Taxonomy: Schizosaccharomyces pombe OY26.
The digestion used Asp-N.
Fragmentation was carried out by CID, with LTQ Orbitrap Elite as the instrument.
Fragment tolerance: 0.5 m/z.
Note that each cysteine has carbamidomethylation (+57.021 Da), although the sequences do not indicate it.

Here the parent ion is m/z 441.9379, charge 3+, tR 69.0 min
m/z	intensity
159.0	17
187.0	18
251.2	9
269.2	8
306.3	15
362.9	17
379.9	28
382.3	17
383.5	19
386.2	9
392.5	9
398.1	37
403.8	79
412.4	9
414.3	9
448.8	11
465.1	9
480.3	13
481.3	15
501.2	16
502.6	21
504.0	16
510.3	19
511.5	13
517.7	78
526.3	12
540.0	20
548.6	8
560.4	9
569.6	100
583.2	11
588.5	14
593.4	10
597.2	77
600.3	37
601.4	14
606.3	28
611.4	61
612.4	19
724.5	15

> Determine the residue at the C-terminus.
Leucine or isoleucine, symbol L/I.

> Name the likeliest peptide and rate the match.
DASKVVITKLHL, probability 99%

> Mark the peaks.
ion	m/z
y(10)^2	569.6
b(11)^2	597.2
y(5)	611.4
b(6)	600.3
y(5) isotope	612.4
y(4)	510.3
b(2)	187.0
y(3)	382.3
y(6)^2	362.9
a(2)	159.0
b(5)	501.2
y(5)^2	306.3
y(6)	724.5
b(6) isotope	601.4
y(5)-H2O	593.4
y(2)-H2O or b(5)^2	251.2
y(7)^2	412.4
y(2)	269.2

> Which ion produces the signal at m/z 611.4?
At m/z 611.4: y(5), corresponding to the last 5 residues (TKLHL), charge 1+.

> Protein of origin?
Large ribosomal subunit protein uL24 (rpl26, P78946), residues 99 to 110.

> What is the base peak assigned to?
What appears at m/z 569.6 is y(10)^2, namely the last 10 residues (SKVVITKLHL), charge 2+.

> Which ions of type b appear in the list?
b2, b5, b6 and b11.